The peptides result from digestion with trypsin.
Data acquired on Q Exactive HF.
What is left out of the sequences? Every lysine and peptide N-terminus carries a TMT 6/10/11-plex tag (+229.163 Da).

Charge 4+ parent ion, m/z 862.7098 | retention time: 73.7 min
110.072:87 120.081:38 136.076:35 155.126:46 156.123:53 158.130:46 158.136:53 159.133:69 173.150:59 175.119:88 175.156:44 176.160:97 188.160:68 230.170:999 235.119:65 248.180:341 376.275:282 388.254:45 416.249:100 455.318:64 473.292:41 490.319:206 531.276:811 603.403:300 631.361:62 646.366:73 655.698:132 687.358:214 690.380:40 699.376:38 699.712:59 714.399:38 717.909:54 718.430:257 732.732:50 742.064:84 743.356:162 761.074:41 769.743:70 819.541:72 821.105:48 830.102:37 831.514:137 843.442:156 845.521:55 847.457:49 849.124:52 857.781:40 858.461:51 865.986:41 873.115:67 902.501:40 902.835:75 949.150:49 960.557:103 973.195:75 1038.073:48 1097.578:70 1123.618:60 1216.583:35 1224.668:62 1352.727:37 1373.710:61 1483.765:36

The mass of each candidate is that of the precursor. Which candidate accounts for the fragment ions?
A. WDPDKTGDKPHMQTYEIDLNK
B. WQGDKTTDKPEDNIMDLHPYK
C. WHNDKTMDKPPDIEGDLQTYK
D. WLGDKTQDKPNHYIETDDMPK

Option A, WDPDKTGDKPHMQTYEIDLNK. The counts of b and y ions that match are 25 for A, 2 for B, 2 for C and 2 for D.

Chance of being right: 0.99
Marked peaks: 110.072 -> H immonium | 136.076 -> Y immonium | 230.170 -> whole tag | 235.119 -> internal PH | 376.275 -> y1 | 388.254 -> a1 | 416.249 -> b1 | 455.318 -> internal KP | 473.292 -> y2-NH3 | 490.319 -> y2 | 531.276 -> b2 | 603.403 -> y3 | 631.361 -> internal DKTG | 655.698 -> b11³⁺ | 687.358 -> b8²⁺ | 699.376 -> b12³⁺ | 699.712 -> b12³⁺ 13C | 718.430 -> y4 | 742.064 -> b13³⁺ | 743.356 -> b4 | 830.102 -> b15³⁺ | 831.514 -> y5 | 843.442 -> internal PDKTGD | 858.461 -> prec-NH3⁴⁺ | 865.986 -> b9²⁺ | 873.115 -> b16³⁺ | 902.501 -> y17³⁺ | 902.835 -> y17³⁺ 13C | 949.150 -> b18³⁺ | 960.557 -> y6 | 973.195 -> y19³⁺ | 1038.073 -> y13²⁺ | 1123.618 -> y7 | 1224.668 -> y8 | 1352.727 -> y9 | 1373.710 -> b8 | 1483.765 -> y10